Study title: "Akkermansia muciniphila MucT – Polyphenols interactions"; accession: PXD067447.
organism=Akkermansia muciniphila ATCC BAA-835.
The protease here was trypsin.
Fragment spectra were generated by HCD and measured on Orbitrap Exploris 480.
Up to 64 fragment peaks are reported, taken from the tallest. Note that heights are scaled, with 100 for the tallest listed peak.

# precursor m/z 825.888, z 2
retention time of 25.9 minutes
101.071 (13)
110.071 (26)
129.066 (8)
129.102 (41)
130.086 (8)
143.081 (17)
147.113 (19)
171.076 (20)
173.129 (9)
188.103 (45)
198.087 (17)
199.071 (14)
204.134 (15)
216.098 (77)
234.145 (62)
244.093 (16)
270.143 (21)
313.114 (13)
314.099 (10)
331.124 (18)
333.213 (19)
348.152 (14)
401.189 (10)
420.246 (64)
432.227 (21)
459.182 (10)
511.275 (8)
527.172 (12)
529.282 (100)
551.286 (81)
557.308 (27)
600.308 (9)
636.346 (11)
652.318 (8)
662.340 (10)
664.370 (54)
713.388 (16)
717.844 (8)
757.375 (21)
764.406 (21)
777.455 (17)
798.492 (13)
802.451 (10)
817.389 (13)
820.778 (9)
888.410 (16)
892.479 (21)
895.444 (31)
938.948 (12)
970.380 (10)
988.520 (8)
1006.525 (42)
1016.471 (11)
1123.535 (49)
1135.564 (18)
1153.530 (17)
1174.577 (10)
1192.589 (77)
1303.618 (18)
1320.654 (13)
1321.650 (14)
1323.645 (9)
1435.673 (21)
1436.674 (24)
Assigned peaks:
- 147.113: y1
- 234.145: y2
- 333.213: y3
- 420.246: y4
- 551.286: y5
- 664.370: y6
- 777.455: y7
- 892.479: y8
- 1006.525: y9
- 1135.564: y10
- 1192.589: y11
- 1320.654: y12
- 1435.673: y13
- 216.098: b2
- 331.124: b3
- 459.182: b4
- 129.102: y1-H2O
- 130.086: y1-NH3
- 988.520: y9-H2O
- 1174.577: y11-H2O
- 1303.618: y12-NH3
- 652.318: y12-NH3++
- 198.087: b2-H2O
- 199.071: b2-NH3
- 313.114: b3-H2O
- 314.099: b3-NH3
- 970.380: b9-NH3
- 188.103: a2
- 244.093: int DQ
- 101.071: imm Q
- 1321.650: y12 isotope
- 1436.674: y13 isotope
Shortlist:
* NTDQGENDIIMSVSK: 50%
* NTDQGENDLIMSVSK: 50%
Mass alone cannot separate the I and L versions.
Precursor neutral mass: 1649.761 Da
Likely also present: SLQGLHQMPMPPMGK [z=2] - y2 204.134, y4 432.227, y5 529.282, b6 636.346, y7 757.375, b7 764.406, y8 888.410, b8 895.444, y9 1016.471, b10 1123.535, y10 1153.530, y12 1323.645